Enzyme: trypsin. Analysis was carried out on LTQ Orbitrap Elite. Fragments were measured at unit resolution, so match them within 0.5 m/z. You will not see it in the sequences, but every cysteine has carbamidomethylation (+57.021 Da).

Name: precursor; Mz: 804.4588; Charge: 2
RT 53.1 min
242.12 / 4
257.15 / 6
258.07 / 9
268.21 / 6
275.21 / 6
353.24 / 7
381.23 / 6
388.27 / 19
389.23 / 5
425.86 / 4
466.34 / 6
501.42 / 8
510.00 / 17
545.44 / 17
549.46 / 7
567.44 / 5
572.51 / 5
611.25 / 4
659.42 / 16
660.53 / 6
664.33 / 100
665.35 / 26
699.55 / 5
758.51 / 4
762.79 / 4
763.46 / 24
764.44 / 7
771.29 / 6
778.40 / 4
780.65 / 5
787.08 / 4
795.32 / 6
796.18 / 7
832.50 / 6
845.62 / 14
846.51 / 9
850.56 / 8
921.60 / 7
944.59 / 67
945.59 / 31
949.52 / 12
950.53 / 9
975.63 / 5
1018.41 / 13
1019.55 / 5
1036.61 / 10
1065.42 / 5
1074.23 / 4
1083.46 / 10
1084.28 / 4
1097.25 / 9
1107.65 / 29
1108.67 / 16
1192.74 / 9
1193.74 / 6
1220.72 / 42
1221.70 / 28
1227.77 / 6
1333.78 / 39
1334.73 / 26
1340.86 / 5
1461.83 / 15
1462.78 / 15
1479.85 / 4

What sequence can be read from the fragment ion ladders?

Taking the precursor at m/z 804.4588 with its charge of 2+, we get a neutral mass of 1606.903 Da.

Series: y; read from: C-terminus; start: water plus a proton (19.018):
y2 275.21: +256.19 = possibly K/Q + K/Q
y3 388.27: +113.06 = L/I
y4 501.42: +113.15 = L/I
y5 572.51: +71.09 = A
y6 659.42: +86.91 = S
y7 758.51: +99.09 = V
y8 845.62: +87.11 = S
y9 944.59: +98.97 = V
y ion 1227.77: +283.18 = a gap that could be P + W
y ion 1340.86: +113.09 = L/I
From the end of the y ladder to the whole peptide (MH+): 267.05 = an open gap

b ions: N-terminus first, starting mass one proton (1.007):
b ion 268.21: +267.20 = an open gap
b ion 381.23: +113.02 = L/I
b ion 549.46: +168.23 = a gap that could be A + P
b ion 664.33: +114.87 = D
b ion 763.46: +99.13 = V
b ion 850.56: +87.10 = S
b ion 949.52: +98.96 = V
b ion 1036.61: +87.09 = S
b ion 1107.65: +71.04 = A
b ion 1220.72: +113.07 = L/I
b ion 1333.78: +113.06 = L/I
b ion 1461.83: +128.05 = K/Q
Subtract the last b ion from the whole peptide (MH+, less water): 128.07 = K/Q

The steps fix (267.20 Da)L(168.23 Da)DVSVSALL(K/Q)(K/Q), where a mass stands for residues that they leave open. L stands for leucine or isoleucine, which have the same mass.

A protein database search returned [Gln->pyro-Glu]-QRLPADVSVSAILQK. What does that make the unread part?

267.20: [Gln->pyro-Glu]-QR, 267.133 by calculation
168.23: PA, 168.090 by calculation
Its calculated mass is 1606.904 Da, and the precursor gives 1606.903.

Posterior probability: 99%
Marked peaks: 664.33 [b6] | 944.59 [y9] | 1220.72 [b12] | 1333.78 [b13] | 945.59 [y9 isotope] | 1107.65 [b11] | 1221.70 [b12 isotope] | 1334.73 [b13 isotope] | 665.35 [b6 isotope] | 763.46 [b7] | 388.27 [y3] | 545.44 [b11-H2O^2+] | 510.00 [b10-H2O^2+] | 1108.67 [b11 isotope] | 659.42 [y6] | 1462.78 [b14 isotope] | 1461.83 [b14] | 845.62 [y8] | 949.52 [b9] | 1036.61 [b10] | 1192.74 [a12] | 846.51 [y8 isotope] | 258.07 [y2-NH3] | 950.53 [b9 isotope] | 501.42 [y4] | 850.56 [b8] | 549.46 [b5] | 921.60 [a9] | 764.44 [b7 isotope] | 353.24 [a3] | 268.21 [b2] | 832.50 [b8-H2O] | 660.53 [y6 isotope] | 381.23 [b3] | 257.15 [y2-H2O] | 275.21 [y2] | 1227.77 [y12] | 1340.86 [y13] | 572.51 [y5] | 389.23 [y3 isotope] | 758.51 [y7] | 1479.85 [y14-NH3]